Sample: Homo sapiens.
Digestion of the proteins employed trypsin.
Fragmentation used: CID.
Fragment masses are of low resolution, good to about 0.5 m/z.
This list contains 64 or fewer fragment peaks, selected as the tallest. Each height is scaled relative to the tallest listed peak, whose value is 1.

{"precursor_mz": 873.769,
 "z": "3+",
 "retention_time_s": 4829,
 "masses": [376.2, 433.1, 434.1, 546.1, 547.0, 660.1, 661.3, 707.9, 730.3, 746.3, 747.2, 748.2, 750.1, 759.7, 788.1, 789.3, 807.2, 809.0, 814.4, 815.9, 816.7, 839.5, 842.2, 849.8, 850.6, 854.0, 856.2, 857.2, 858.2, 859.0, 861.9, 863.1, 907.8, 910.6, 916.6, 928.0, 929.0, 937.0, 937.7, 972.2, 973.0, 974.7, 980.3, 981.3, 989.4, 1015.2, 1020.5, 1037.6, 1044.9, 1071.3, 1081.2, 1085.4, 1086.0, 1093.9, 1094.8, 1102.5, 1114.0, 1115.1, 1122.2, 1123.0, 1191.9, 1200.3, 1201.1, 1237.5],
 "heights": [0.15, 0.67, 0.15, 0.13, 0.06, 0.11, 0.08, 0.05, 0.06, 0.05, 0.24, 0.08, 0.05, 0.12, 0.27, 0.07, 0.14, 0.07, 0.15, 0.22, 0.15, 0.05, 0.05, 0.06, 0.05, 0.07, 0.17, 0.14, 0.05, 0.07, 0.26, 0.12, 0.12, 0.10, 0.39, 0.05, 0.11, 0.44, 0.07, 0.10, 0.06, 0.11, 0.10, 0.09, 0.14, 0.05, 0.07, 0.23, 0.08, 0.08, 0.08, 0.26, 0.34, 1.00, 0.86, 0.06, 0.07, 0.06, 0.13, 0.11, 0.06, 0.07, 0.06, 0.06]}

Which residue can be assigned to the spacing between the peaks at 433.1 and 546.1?
The gap equals 113.0 and corresponds to leucine or isoleucine (L/I), which has a residue mass of 113.1.

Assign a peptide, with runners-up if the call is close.
SHYADVDPENQNFLLESNLGK(tmt) (very high)

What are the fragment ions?
b19 2+	1093.9
y2	433.1
b16 2+	937.0
y14 2+	916.6
b7	788.1
y5	747.2
b18 2+	1037.6
b14 2+	815.9
y1	376.2
y2 M+1	434.1
y7	989.4
b20 2+	1122.2
y3	546.1
b13 2+	759.7
y4	660.1
b17 2+	980.3
y17 2+	1081.2
y5 M+1	748.2
b7 M+1	789.3
y8	1102.5
y3 M+1	547.0
y5-NH3	730.3
y11 2+	746.3